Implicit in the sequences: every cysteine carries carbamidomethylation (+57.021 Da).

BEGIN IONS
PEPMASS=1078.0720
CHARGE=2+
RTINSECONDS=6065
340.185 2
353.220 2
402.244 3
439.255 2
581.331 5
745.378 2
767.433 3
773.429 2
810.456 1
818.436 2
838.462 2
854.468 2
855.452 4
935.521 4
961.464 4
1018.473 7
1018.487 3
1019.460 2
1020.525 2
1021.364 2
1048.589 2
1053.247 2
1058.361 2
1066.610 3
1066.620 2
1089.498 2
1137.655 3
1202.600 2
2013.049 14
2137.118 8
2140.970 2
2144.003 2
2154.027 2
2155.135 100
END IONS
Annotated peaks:
* 402.244 = y3 +NLR
* 745.378 = y6 +DDI
* 961.464 = y8 +SE
* 1018.473 = y9 +G
* 1089.498 = y10 +A
* 1202.600 = y11 +I
* 2013.049 = y19
* 353.220 = b4
* 581.331 = b6 +EV
* 767.433 = b8 +SV
* 854.468 = b9 +S
* 1066.610 = b11 +VI
* 1137.655 = b12 +A
* 935.521 = b10-H2O
* 1048.589 = b11-H2O
* 2155.135 = precursor
* 340.185 = PLE internal
* 439.255 = PLEV internal
Peptide: AAPLEVSVSVIAGSEDDINLR
Match confidence: 0.99
Formula: C92H155N25O34
Theoretical neutral mass: 2154.1168 Da
Intensity explained: 80%
Bond coverage: 11 of 20
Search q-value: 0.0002
Protein match: Uncharacterized protein (A0A6M4B9V7)
Location: 59-79
Measured neutral mass: 2154.129 Da

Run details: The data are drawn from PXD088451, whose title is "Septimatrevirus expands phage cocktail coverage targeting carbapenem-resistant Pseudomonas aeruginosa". Protease: trypsin. Instrument used: timsTOF HT.